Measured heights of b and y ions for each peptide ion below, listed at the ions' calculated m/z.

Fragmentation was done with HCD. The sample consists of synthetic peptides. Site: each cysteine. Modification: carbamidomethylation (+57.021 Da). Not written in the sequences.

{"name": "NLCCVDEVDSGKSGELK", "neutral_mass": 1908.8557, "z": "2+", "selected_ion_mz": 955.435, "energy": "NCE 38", "ions": [[147.113, 48, "y1"], [228.134, 84, "b2"], [260.197, 47, "y2"], [388.165, 98, "b3"], [446.261, 33, "y4"], [533.293, 64, "y5"], [548.196, 7, "b4"], [661.388, 28, "y6"], [718.409, 53, "y7"], [805.441, 100, "y8"], [920.468, 87, "y9"], [1019.537, 47, "y10"], [1148.579, 33, "y11"], [1263.606, 72, "y12"], [1362.675, 28, "y13"], [1522.705, 16, "y14"], [1682.736, 4, "y15"]]}

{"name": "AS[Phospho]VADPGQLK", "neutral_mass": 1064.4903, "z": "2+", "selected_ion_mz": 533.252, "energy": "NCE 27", "ions": [[147.113, 3, "y1"], [239.043, 4, "b2"], [260.197, 4, "y2"], [271.668, 3, "y5^2"], [338.111, 2, "b3"], [364.701, 2, "y7^2"], [388.255, 1, "y3"], [414.235, 1, "y8^2"], [445.277, 2, "y4"], [524.175, 1, "b5"], [542.330, 100, "y5"], [657.357, 25, "y6"], [728.394, 42, "y7"], [827.462, 5, "y8"]]}

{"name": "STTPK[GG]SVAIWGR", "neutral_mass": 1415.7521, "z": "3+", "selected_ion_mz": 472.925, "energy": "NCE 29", "ions": [[175.119, 11, "y1"], [189.087, 15, "b2"], [209.614, 2, "y3^2"], [232.140, 17, "y2"], [266.156, 7, "y4^2"], [301.674, 1, "y5^2"], [315.166, 2, "b5^2"], [418.220, 100, "y3"], [443.735, 1, "b8^2"], [500.277, 3, "b9^2"], [515.793, 6, "y8^2"], [531.304, 56, "y4"], [564.320, 97, "y9^2"], [602.341, 84, "y5"], [614.844, 23, "y10^2"], [629.325, 2, "b5"], [701.409, 13, "y6"], [716.357, 3, "b6"], [788.441, 26, "y7"], [815.426, 2, "b7"], [886.463, 6, "b8"], [999.547, 1, "b9"], [1030.579, 5, "y8"]]}

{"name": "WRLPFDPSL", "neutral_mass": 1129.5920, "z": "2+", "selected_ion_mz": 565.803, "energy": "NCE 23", "ions": [[132.102, 8, "y1"], [219.134, 7, "y2"], [316.187, 65, "y3"], [343.188, 9, "b2"], [408.214, 6, "b6^2"], [431.214, 8, "y4"], [456.272, 9, "b3"], [456.740, 13, "b7^2"], [500.256, 28, "b8^2"], [675.335, 8, "y6"], [700.393, 14, "b5"], [788.419, 9, "y7"], [815.420, 100, "b6"], [912.473, 4, "b7"], [944.520, 1, "y8"], [999.505, 16, "b8"]]}

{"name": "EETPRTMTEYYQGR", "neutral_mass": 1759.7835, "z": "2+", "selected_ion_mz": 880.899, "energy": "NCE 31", "ions": [[175.119, 20, "y1"], [232.140, 11, "y2"], [259.092, 13, "b2"], [360.140, 7, "b3"], [360.199, 7, "y3"], [523.262, 11, "y4"], [613.294, 4, "b5"], [686.326, 33, "y5"], [701.333, 31, "y11^2"], [751.856, 100, "y12^2"], [815.368, 11, "y6"], [816.378, 67, "y13^2"], [845.382, 7, "b7"], [916.416, 18, "y7"], [946.430, 4, "b8"], [1047.456, 24, "y8"], [1075.472, 38, "b9"], [1148.504, 31, "y9"], [1238.536, 20, "b10"], [1401.599, 13, "b11"], [1529.658, 4, "b12"], [1586.679, 9, "b13"]]}

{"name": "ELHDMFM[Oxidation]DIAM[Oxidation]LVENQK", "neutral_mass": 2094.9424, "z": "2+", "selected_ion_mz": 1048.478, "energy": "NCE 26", "ions": [[147.113, 2, "y1"], [275.171, 9, "y2"], [380.193, 39, "b3"], [389.214, 35, "y3"], [495.220, 32, "b4"], [518.257, 60, "y4"], [617.325, 25, "y5"], [626.260, 33, "b5"], [730.409, 19, "y6"], [740.319, 4, "b12^2"], [773.329, 26, "b6"], [877.445, 18, "y7"], [911.396, 4, "b15^2"], [920.364, 11, "b7"], [927.415, 100, "y15^2"], [948.482, 33, "y8"], [975.426, 16, "b16^2"], [983.957, 18, "y16^2"], [1035.391, 18, "b8"], [1061.566, 21, "y9"], [1148.475, 26, "b9"], [1176.593, 14, "y10"], [1219.512, 19, "b10"], [1323.628, 14, "y11"], [1366.548, 9, "b11"], [1470.697, 12, "y12"], [1479.632, 14, "b12"], [1578.700, 16, "b13"], [1601.737, 5, "y13"]]}

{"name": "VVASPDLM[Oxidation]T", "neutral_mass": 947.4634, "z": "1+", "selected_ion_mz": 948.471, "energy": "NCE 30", "ions": [[199.144, 7, "b2"], [267.101, 21, "y2"], [270.181, 6, "b3"], [357.213, 12, "b4"], [380.185, 16, "y3"], [569.293, 3, "b6"], [592.265, 100, "y5"], [679.297, 22, "y6"], [682.377, 9, "b7"], [750.334, 3, "y7"], [829.412, 5, "b8"]]}

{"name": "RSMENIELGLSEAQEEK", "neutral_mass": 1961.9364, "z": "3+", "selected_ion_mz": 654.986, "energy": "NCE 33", "ions": [[147.113, 14, "y1"], [276.155, 11, "y2"], [375.181, 4, "b3"], [405.198, 10, "y3"], [430.700, 5, "b7^2"], [504.223, 5, "b4"], [515.753, 4, "b9^2"], [533.257, 15, "y4"], [604.294, 32, "y5"], [618.266, 64, "b5"], [731.350, 47, "b6"], [733.336, 18, "y6"], [794.889, 3, "y14^2"], [820.368, 59, "y7"], [860.393, 100, "b7"], [933.452, 18, "y8"], [973.477, 20, "b8"], [990.474, 51, "y9"], [1030.499, 56, "b9"], [1103.558, 17, "y10"], [1143.583, 5, "b10"], [1232.600, 4, "y11"]]}

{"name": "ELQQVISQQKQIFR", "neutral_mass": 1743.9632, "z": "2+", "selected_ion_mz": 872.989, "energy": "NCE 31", "ions": [[175.119, 13, "y1"], [243.134, 6, "b2"], [322.187, 16, "y2"], [371.193, 16, "b3"], [435.271, 13, "y3"], [499.251, 25, "b4"], [517.791, 4, "y8^2"], [563.330, 18, "y4"], [574.333, 6, "y9^2"], [598.320, 29, "b5"], [623.867, 6, "y10^2"], [687.896, 12, "y11^2"], [691.425, 15, "y5"], [711.404, 6, "b6"], [751.926, 18, "y12^2"], [808.468, 8, "y13^2"], [819.484, 19, "y6"], [947.542, 20, "y7"], [1034.574, 100, "y8"], [1054.553, 1, "b9"], [1147.658, 98, "y9"], [1246.727, 39, "y10"], [1310.706, 3, "b11"], [1374.785, 22, "y11"], [1423.790, 3, "b12"], [1502.844, 3, "y12"]]}

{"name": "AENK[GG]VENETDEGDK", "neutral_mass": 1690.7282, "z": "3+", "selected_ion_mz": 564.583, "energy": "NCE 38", "ions": [[147.113, 40, "y1"], [201.087, 54, "b2"], [262.140, 19, "y2"], [279.138, 2, "b4^2"], [315.130, 10, "b3"], [319.161, 68, "y3"], [332.643, 2, "y6^2"], [448.204, 72, "y4"], [557.268, 24, "b4"], [563.231, 70, "y5"], [656.336, 16, "b5"], [664.278, 100, "y6"], [689.310, 2, "y11^2"], [785.379, 5, "b6"], [793.321, 31, "y7"], [907.364, 38, "y8"], [1028.464, 2, "b8"], [1036.406, 31, "y9"], [1135.475, 23, "y10"]]}